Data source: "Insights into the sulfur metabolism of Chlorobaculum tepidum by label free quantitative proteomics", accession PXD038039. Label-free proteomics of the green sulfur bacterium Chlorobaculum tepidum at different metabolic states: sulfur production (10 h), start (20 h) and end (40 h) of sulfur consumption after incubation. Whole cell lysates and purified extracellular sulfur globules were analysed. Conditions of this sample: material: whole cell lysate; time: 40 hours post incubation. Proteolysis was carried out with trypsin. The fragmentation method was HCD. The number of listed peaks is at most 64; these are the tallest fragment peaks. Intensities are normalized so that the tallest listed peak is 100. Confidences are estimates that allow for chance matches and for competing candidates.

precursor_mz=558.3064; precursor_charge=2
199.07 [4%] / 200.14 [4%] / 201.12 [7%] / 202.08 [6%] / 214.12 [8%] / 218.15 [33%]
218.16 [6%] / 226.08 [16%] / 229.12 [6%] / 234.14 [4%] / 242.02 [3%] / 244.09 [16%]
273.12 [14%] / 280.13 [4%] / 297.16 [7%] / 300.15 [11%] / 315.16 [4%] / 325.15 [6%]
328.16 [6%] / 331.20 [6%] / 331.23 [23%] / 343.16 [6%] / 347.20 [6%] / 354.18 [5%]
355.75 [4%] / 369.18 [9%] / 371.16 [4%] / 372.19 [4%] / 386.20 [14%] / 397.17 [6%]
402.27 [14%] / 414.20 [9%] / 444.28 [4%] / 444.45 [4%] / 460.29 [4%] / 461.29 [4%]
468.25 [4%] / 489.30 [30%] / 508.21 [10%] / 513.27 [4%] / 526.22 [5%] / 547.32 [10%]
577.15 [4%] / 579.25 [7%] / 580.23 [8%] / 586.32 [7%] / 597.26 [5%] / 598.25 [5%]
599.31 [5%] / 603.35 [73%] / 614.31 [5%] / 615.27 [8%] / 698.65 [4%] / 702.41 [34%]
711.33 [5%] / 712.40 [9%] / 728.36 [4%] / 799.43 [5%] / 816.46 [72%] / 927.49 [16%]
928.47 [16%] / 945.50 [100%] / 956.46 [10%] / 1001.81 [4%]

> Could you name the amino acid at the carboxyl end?
The residue is lysine (K).

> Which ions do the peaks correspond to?
200.14 → y2-H2O
201.12 → y2-NH3
202.08 → int(NS)
214.12 → int(NV)
218.15 → y2
226.08 → int(EN-H2O)
229.12 → int(VE)
244.09 → int(EN)
273.12 → int(NSA)
300.15 → b3
325.15 → int(VEN-H2O)
328.16 → int(NVN)
331.23 → y3
343.16 → int(VEN)
372.19 → int(VNSA)
386.20 → a4
397.17 → b4-NH3
402.27 → y4
414.20 → b4
489.30 → y5
513.27 → b5
586.32 → y6-NH3
603.35 → y6
702.41 → y7
799.43 → y8-NH3
816.46 → y8
927.49 → y9-H2O
928.47 → y9-NH3
945.50 → y9

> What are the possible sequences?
{"AVENVNSAIAK": "99%"}

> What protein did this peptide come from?
Enolase 1 (eno1, Q8KB35), residues 66 to 76.

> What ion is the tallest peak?
m/z: 945.50 | Ion: y9 | Description: the last 9 residues (ENVNSAIAK), charge 1+